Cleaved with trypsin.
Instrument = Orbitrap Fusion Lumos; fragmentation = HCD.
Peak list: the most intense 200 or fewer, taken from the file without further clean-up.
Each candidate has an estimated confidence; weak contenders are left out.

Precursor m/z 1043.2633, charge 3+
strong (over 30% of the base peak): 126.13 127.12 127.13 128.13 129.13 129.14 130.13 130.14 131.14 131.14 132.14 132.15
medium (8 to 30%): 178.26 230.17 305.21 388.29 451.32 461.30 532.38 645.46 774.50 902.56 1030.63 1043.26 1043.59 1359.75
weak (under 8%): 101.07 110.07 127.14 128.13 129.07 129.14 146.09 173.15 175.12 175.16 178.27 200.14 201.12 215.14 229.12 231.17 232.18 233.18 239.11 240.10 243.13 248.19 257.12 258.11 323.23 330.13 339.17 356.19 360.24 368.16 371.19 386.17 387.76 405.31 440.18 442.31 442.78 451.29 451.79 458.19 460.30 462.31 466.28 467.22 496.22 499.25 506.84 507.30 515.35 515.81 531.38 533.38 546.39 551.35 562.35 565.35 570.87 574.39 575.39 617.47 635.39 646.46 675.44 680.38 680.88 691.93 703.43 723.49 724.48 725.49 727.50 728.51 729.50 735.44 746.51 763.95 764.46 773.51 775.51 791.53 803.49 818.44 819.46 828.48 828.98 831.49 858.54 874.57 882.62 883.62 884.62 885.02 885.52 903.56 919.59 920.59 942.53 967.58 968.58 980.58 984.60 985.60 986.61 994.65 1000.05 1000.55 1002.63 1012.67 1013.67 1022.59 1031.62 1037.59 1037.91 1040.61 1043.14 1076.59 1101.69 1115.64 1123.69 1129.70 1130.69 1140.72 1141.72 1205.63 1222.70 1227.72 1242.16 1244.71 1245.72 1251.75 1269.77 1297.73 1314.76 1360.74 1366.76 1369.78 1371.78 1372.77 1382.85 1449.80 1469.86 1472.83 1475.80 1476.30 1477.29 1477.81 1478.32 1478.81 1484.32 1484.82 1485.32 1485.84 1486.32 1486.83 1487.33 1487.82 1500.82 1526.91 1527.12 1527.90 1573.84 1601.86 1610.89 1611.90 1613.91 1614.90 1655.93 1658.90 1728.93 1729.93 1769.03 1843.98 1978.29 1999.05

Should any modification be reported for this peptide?
Yes, specifically a TMTpro tag on K2, a TMTpro tag on K18 and a TMTpro tag on K19.

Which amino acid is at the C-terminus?
Lysine [K].

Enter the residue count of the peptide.
The peptide is 19 residues long.

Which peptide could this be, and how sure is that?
{"VK(+304.21)LEQQVDDLEGSLEQEK(+304.21)K(+304.21)": "99%"}

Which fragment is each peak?
  101.07 imm. Q
  126.13 tag reporter
  127.12 tag reporter
  127.13 tag reporter
  127.14 tag reporter
  128.13 tag reporter
  128.13 tag reporter
  129.13 tag reporter
  129.14 tag reporter
  129.14 tag reporter
  130.13 tag reporter
  130.14 tag reporter
  131.14 tag reporter
  131.14 tag reporter
  132.14 tag reporter
  132.15 tag reporter
  201.12 SL internal
  215.14 LE-CO internal
  229.12 DL internal
  240.10 EQ-H2O internal
  243.13 LE internal
  257.12 QQ internal
  258.11 EQ internal
  305.21 intact tag
  330.13 VDD internal
  356.19 QQV internal
  368.16 EQQ-H2O internal
  371.19 LEQ internal
  386.17 EQQ internal
  387.76 b4 2+
  442.31 y2 2+
  442.78 b5-H2O 2+
  451.32 y1
  451.79 b5 2+
  458.19 QVDD internal
  499.25 LEQQ internal
  506.84 y3 2+
  507.30 b6-NH3 2+
  515.35 b2-NH3
  515.81 b6 2+
  532.38 b2
  533.38 b2 13C
  546.39 K(+304.21)L internal
  562.35 y4-NH3 2+
  565.35 b7 2+
  570.87 y4 2+
  617.47 a3
  635.39 y5 2+
  645.46 b3
  646.46 b3 13C
  675.44 K(+304.21)LE internal
  680.38 b9 2+
  680.88 b9 2+ 13C
  691.93 y6 2+
  735.44 y7 2+
  746.51 a4
  763.95 y8 2+
  764.46 y8 2+ 13C
  774.50 b4
  775.51 b4 13C
  803.49 K(+304.21)LEQ internal
  828.48 y9 2+
  828.98 y9 2+ 13C
  874.57 a5
  883.62 y2
  884.62 y2 13C
  885.02 y10 2+
  885.52 y10 2+ 13C
  902.56 b5
  903.56 b5 13C
  942.53 y11 2+
  994.65 y3-H2O
  1000.05 y12 2+
  1000.55 y12 2+ 13C
  1002.63 a6
  1012.67 y3
  1013.67 y3 13C
  1030.63 b6
  1037.59 p-NH3 3+
  1043.26 p 3+
  1043.59 p 3+ 13C
  1123.69 y4-NH3
  1129.70 b7
  1140.72 y4
  1141.72 y4 13C
  1242.16 y16 2+
  1244.71 b8
  1245.72 b8 13C
  1251.75 y5-H2O
  1269.77 y5
  1359.75 b9
  1360.74 b9 13C
  1382.85 y6
  1472.83 b10
  1526.91 y8
  1527.90 y8 13C
  1601.86 b11
  1655.93 y9
  1658.90 b12
  1769.03 y10

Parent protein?
Myosin-6 (Myh6, Q02566), residues 1027 to 1045 (other genes whose proteins hold it: 1).

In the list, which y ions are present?
y1, y2, y3, y4, y5, y6, y7, y8, y9, y10, y11, y12 and y16.